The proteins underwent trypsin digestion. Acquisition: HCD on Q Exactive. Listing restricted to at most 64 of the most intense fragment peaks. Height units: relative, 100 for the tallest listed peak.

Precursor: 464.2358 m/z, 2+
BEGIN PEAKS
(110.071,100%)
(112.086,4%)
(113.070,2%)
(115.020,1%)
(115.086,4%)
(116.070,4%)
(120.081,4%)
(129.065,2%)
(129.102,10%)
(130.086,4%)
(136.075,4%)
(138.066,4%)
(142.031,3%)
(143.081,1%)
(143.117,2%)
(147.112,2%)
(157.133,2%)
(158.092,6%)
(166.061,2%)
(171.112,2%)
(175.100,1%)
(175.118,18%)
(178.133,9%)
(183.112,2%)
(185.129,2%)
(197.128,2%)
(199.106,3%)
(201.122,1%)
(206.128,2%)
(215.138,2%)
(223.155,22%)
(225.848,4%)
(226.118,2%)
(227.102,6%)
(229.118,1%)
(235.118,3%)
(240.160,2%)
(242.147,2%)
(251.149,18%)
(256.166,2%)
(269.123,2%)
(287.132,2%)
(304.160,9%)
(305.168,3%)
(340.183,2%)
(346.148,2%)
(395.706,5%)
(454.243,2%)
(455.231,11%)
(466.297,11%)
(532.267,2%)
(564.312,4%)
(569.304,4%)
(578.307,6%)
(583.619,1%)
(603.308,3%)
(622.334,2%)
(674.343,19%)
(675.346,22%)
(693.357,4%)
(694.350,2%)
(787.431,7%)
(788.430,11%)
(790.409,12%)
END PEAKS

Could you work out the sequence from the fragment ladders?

From precursor m/z 464.2358 and charge 2+, the neutral mass comes to 926.457 Da.

Starting from water plus a proton (19.018), the y series reads from the C-terminus:
y1 175.118: +156.100 = R
y2 304.160: +129.042 = E
y4 564.312: +260.152 = a mass that would fit F + L/I
y5 693.357: +129.045 = E
y6 790.409: +97.052 = P
From the final y ion to the whole peptide (MH+): 137.06 = H

These steps get as far as HPE<gap 260.152>ER, leaving the gaps open.

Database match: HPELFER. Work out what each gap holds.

LF accounts for the 260.152 gap (calc. 260.152).
Whole peptide: calculated 926.461 Da, measured 926.457.

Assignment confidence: 95%
Peak identities:
175.12,y1 +R
304.16,y2 +E
564.31,y4 +LF
693.36,y5 +E
790.41,y6 +P
395.71,y6++
235.12,b2 +HP
158.09,y1-NH3
287.13,y2-NH3
675.35,y5-H2O
346.15,b3-H2O
455.23,prec-H2O++
199.11,int(PE-CO)
227.10,int(PE)
340.18,int(PEL)
110.07,immonium H
112.09,immonium R-NH3
120.08,immonium F